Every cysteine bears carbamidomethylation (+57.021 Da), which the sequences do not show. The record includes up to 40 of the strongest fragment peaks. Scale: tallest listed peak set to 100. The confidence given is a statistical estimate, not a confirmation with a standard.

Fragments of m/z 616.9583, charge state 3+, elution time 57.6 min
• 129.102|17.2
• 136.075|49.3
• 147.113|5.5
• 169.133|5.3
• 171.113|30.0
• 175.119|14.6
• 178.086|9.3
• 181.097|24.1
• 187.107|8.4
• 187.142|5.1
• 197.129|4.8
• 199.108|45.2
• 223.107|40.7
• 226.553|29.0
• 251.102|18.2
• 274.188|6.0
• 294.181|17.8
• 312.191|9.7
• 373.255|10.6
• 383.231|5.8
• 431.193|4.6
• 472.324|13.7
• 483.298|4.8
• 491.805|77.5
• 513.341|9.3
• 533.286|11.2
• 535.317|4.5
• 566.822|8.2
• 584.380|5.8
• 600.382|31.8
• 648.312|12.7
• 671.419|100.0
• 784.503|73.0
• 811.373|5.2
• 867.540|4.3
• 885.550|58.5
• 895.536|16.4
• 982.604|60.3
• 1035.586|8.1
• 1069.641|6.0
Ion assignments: 136.08 (immonium Y), 175.12 (y1), 533.29 (y5), 648.31 (y6), 811.37 (y7)
Top candidate: TGKYMIAADSYDGGLMR
Posterior probability: 0.90
Molecular formula: C79H125N21O26S2; Bond coverage: 4 of 16; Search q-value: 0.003; Protein: ABC-type sugar transport system, periplasmic component (Ferpe_1216, H9UCR1); Precursor neutral mass: 1847.853 Da; Stretches of unproven order: T1-S10, G13-M16
Probably mixed in: YSPTIAQVVVR/2 at m/z 616.85, with 251.10 (b2), 274.19 (y2), 373.26 (y3), 472.32 (y4), 600.38 (y5), 671.42 (y6), 784.50 (y7), 885.55 (y8), 982.60 (y9), 1069.64 (y10)

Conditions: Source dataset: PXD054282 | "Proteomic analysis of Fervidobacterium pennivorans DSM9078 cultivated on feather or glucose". The sample was sourced from Fervidobacterium pennivorans DSM 9078. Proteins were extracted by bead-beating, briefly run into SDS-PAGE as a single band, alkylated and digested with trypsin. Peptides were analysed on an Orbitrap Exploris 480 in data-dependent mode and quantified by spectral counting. Sample details: strain: DSM 9078; genome: CP003260. The proteins were cleaved with trypsin. Acquisition was done on Orbitrap Exploris 480.